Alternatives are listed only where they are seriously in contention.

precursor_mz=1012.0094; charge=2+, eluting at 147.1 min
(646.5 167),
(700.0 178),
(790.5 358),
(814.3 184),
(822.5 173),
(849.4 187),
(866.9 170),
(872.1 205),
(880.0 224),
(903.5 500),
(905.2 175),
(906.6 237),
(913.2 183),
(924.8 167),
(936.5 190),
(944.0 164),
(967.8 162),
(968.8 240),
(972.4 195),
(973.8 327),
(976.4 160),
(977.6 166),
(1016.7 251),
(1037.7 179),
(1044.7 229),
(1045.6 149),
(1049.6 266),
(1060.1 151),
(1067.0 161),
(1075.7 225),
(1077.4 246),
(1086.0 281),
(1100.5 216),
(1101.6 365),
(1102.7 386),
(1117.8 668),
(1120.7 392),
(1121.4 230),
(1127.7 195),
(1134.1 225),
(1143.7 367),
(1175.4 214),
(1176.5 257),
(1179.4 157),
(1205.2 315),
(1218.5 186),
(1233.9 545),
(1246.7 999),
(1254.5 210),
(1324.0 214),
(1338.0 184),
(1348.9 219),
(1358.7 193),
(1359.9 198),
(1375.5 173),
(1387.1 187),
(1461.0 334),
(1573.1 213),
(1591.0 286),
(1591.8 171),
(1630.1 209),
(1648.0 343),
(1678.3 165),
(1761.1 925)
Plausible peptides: {"ALQSYTLETLLDELGIED": "almost certain"}
Molecular formula: C89H143N19O34 | Calculated mass: 2022.0045 Da | Precursor mass error: -0.1 ppm | Share of listed intensity explained: 42% | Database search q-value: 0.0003 | Organism: Haloferax volcanii
Assignments: 646.5 [b6-H2O]; 790.5 [y7]; 903.5 [y8]; 906.6 [b8]; 1016.7 [y9]; 1102.7 [b10-H2O]; 1117.8 [y10]; 1120.7 [b10]; 1233.9 [b11]; 1246.7 [y11]; 1348.9 [b12]; 1359.9 [y12]; 1461.0 [y13]; 1591.0 [b14]; 1630.1 [b15-H2O]; 1648.0 [b15]; 1761.1 [b16]

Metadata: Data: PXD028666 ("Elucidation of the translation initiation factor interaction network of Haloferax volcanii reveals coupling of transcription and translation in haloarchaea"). Organism of origin: Haloferax volcanii. Conditions of this sample: material: cytoplasmic extract, nickel affinity eluate; extract: His6-tag co-affinity isolation, tryptic digest. The proteins had been digested by trypsin. Mass spectrometer LTQ Orbitrap Velos, fragmentation CID. Low-resolution MS/MS; allow 0.5 m/z on fragment masses.